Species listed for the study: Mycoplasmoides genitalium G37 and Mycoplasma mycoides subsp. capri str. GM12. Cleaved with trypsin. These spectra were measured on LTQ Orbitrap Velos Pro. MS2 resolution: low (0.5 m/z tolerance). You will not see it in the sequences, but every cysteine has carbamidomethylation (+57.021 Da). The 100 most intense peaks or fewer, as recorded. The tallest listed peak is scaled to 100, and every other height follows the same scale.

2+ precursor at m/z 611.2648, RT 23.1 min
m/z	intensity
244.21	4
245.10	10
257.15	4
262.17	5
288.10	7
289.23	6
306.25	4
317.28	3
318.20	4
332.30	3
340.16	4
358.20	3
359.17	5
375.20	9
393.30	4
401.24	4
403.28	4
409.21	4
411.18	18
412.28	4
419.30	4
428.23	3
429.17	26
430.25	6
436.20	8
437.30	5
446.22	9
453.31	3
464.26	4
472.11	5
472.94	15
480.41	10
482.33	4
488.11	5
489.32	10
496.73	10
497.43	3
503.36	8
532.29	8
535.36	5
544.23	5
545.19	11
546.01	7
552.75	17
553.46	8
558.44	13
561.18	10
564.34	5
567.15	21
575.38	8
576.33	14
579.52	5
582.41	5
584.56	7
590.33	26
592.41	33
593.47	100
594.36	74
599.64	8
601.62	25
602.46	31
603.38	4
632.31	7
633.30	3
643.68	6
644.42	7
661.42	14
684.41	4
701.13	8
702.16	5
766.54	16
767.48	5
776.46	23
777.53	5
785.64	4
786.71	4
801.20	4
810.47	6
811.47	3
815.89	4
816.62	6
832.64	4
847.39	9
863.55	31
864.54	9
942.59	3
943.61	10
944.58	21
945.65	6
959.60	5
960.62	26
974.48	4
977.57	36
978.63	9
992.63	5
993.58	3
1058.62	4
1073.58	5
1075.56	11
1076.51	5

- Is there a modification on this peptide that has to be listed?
  None.

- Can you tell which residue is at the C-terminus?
  K, lysine.

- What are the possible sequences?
  DENSDASQLDK
Confidence: secure

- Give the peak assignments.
  y_2-H2O (244.21) | b_2 (245.10) | y_2 (262.17) | b_3 (359.17) | y_3 (375.20) | b_4-H2O (428.23) | b_4-NH3 (429.17) | b_4-NH3 M+1 (430.25) | b_4 (446.22) | y_9^2 (489.32) | y_4 (503.36) | b_5-NH3 (544.23) | b_5 (561.18) | y_5 (590.33) | prec-H2O^2 (602.46) | b_6 (632.31) | b_6 M+1 (633.30) | y_6-NH3 (644.42) | y_6 (661.42) | y_7 (776.46) | y_7 M+1 (777.53) | b_8 (847.39) | y_8 (863.55) | y_8 M+1 (864.54) | y_9-H2O (959.60) | b_9 or y_9-NH3 (960.62) | y_9 (977.57) | y_9 M+1 (978.63) | b_10 (1075.56) | b_10 M+1 (1076.51)